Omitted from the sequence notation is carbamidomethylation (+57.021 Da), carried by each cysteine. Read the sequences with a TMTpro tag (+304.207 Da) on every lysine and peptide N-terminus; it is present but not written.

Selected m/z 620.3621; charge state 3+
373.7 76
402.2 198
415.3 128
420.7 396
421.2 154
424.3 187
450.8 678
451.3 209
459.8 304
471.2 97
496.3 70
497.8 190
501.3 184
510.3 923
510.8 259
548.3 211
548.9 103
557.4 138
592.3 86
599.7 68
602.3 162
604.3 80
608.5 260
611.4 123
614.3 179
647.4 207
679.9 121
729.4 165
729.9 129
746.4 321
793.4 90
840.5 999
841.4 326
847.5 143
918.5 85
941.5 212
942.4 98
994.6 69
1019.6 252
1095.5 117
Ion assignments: y4 402.2; y5 501.3; y8 840.5; y8 2+ 420.7; y9 941.5; y9 2+ 471.2; y11 2+ 557.4; b3 647.4; b4 746.4; b4 2+ 373.7; b5 847.5; b5 2+ 424.3; b6 918.5; b6 2+ 459.8; b7 1019.6; b7 2+ 510.3; b10 2+ 679.9; b11 2+ 729.4; b13 2+ 793.4; y10-H2O 994.6; y10-H2O 2+ 497.8; y11-H2O 2+ 548.3; y8 iso1 841.4; y9 iso1 942.4
Rank 1: VGWVTATPELVGAVR - 99%
Theoretical neutral mass: 1858.0637 Da
Mass error: +0.4 ppm
Share of listed intensity explained: 68%
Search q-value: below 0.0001
Protein's organism: Streptomyces formicae
Measured neutral mass: 1858.064 Da

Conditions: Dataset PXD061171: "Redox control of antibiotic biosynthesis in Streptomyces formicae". The origin of the sample is Streptomyces formicae. Enzyme: trypsin. Instrument = Orbitrap Eclipse; fragmentation = CID. MS2 resolution: low (0.5 m/z tolerance).